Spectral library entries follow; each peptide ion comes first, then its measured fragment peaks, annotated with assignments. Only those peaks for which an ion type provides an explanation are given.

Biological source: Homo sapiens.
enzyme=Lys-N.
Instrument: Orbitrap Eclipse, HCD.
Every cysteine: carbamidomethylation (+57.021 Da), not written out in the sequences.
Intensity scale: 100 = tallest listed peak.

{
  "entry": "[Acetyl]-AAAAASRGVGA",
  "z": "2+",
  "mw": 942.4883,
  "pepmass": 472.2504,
  "ions": [[129.066,5,"y2-H2O"],[143.081,14,"int. AA"],[147.076,21,"y2"],[157.097,6,"a2"],[185.091,72,"b2"],[228.134,6,"a3"],[256.129,48,"b3"],[327.166,17,"b4"],[528.290,3,"y6-H2O"],[546.298,27,"y6"],[599.320,5,"y7-H2O"],[617.334,81,"y7"],[670.362,6,"y8-H2O"],[688.372,100,"y8"],[698.356,11,"b8"],[759.412,28,"y9"],[769.433,12,"a9"],[797.425,10,"b9"],[830.440,6,"y10"]]
}
Estimated confidence: very strong, 99%